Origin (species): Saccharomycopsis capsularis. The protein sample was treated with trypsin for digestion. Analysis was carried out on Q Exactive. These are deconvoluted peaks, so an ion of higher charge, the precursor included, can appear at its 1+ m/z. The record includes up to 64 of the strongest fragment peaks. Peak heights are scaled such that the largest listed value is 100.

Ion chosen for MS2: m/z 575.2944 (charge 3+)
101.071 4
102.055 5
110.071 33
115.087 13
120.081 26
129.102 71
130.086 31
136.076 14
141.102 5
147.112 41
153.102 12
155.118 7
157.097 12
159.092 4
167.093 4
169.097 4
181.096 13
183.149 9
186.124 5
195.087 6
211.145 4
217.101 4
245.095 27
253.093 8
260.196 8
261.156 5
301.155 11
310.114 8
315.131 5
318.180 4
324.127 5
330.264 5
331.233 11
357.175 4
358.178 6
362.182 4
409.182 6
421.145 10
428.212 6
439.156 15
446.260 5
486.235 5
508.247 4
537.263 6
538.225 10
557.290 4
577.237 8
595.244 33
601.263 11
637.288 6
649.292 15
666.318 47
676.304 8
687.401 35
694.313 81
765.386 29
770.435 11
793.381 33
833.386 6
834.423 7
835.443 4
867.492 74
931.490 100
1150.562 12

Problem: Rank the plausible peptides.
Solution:
1) GVEGHDVVPM[Oxidation]LQKALD - 95%

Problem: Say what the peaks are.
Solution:
- 931.490: y8
- 694.313: b7
- 867.492: y8-CH4SO
- 129.102: a2
- 666.318: a7
- 687.401: y6
- 793.381: b8
- 595.244: b6
- 110.071: immonium H
- 765.386: a8
- 245.095: PM[Oxidation] internal
- 439.156: EGHD internal
- 157.097: b2
- 1150.562: b11
- 770.435: y7-CH4SO
- 676.304: b7-H2O
- 253.093: HD internal
- 310.114: GHD internal
- 577.237: b6-H2O
- 409.182: GHDV internal
- 195.087: GH internal
- 358.178: PM[Oxidation]L internal
- 102.055: immonium E
- 324.127: EGH internal
- 486.235: PM[Oxidation]LQ internal
- 446.260: y4
- 557.290: y5-NH3
- 167.093: GH-CO internal
- 217.101: PM[Oxidation]-CO internal
- 101.071: immonium Q

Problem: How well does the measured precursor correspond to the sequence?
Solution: The expected m/z is 575.2943, making the error +0.2 ppm.

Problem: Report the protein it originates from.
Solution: Phosphotransferase (DASC09_051840, A0AAV5QTM5, Saccharomycopsis crataegensis), residues 181 to 196.

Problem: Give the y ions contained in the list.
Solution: y4, y6 and y8.

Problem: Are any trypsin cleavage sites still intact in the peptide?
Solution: Count: 1. Location: after K13.